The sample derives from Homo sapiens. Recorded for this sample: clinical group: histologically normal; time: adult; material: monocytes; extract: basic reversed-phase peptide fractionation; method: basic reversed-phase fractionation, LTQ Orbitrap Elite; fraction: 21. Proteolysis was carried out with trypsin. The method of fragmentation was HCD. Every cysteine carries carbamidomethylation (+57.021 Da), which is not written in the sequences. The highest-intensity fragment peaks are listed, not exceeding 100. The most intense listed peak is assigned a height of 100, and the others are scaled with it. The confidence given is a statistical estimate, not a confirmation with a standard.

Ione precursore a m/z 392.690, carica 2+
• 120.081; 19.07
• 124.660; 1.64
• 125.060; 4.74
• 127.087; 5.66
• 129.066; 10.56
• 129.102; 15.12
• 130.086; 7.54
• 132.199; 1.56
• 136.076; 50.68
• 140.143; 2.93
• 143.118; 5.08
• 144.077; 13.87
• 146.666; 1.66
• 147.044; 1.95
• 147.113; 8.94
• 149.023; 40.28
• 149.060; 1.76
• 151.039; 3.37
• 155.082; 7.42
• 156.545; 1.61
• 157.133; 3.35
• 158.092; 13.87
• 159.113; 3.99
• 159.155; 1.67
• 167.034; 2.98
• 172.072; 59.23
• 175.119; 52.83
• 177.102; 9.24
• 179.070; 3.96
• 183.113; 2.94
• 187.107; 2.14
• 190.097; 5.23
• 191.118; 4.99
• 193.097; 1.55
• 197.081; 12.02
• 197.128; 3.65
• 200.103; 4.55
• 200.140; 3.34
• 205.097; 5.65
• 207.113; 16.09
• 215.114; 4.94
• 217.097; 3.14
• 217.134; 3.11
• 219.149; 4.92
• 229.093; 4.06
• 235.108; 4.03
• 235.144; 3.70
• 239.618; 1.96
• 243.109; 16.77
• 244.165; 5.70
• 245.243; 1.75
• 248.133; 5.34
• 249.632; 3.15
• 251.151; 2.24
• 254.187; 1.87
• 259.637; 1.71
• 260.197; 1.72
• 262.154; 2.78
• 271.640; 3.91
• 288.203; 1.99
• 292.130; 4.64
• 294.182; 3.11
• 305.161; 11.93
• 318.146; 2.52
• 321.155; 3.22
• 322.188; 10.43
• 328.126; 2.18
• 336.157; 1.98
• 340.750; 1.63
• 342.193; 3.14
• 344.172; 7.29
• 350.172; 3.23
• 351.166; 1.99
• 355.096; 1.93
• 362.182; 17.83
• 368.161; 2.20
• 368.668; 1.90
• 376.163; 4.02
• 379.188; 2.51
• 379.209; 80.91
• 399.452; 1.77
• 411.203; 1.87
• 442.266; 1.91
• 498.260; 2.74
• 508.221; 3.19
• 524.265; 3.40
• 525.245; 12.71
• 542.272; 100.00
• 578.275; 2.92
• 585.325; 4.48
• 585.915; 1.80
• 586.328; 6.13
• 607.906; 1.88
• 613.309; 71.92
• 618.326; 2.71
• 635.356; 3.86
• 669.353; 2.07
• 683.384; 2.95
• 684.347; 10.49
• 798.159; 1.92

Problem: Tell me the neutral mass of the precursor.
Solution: Result 783.365 Da; calc: (m/z − 1.00728) × 2.

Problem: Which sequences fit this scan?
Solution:
  (+43.01)-GAAYGFR (confidence 99%)

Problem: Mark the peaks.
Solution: y1 at 175.119; y2 at 322.188; y3 at 379.209; y4 at 542.272; y4^2 at 271.640; y5 at 613.309; y6 at 684.347; b2 at 172.072; b3 at 243.109; y1-NH3 at 158.092; y2-NH3 at 305.161; y3-NH3 at 362.182; y4-H2O at 524.265; y4-NH3 at 525.245; a2 at 144.077; a3 at 215.114; int GF-CO at 177.102; int GF at 205.097; int AY-CO at 207.113; int AY at 235.108; int AYG at 292.130; int YGF at 368.161; imm. F at 120.081; imm. Y at 136.076

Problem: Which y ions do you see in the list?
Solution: y1, y2, y3, y4, y5 and y6.

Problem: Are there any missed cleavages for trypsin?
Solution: No site was missed.